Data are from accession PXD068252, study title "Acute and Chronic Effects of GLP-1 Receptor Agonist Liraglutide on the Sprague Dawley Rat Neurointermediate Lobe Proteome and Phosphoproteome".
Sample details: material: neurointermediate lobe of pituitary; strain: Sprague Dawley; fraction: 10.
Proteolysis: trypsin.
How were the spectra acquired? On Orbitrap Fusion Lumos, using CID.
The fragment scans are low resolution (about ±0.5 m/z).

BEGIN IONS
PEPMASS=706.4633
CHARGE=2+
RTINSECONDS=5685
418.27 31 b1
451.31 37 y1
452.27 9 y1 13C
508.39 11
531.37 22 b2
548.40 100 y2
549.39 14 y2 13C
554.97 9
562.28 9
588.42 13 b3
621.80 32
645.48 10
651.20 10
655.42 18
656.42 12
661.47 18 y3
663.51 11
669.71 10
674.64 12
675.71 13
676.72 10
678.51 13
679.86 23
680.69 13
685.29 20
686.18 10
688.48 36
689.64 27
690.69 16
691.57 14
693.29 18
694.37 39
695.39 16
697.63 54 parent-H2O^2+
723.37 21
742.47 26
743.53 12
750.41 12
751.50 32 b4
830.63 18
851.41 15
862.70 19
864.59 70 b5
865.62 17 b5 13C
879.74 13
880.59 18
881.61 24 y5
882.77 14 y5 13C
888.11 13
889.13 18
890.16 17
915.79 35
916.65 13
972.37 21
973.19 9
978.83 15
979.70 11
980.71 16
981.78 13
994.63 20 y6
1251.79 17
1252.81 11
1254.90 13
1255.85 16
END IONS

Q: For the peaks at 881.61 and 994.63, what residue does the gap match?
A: The gap is 113.02, which matches leucine or isoleucine (L/I), residue mass 113.08.

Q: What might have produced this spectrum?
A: [TMTpro]-LLGYIPK[TMTpro], probable; alternatively [TMTpro]-LLGYLPK[TMTpro], outside chance

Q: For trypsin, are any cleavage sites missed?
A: None were missed.

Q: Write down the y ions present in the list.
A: y1, y2, y3, y5 and y6.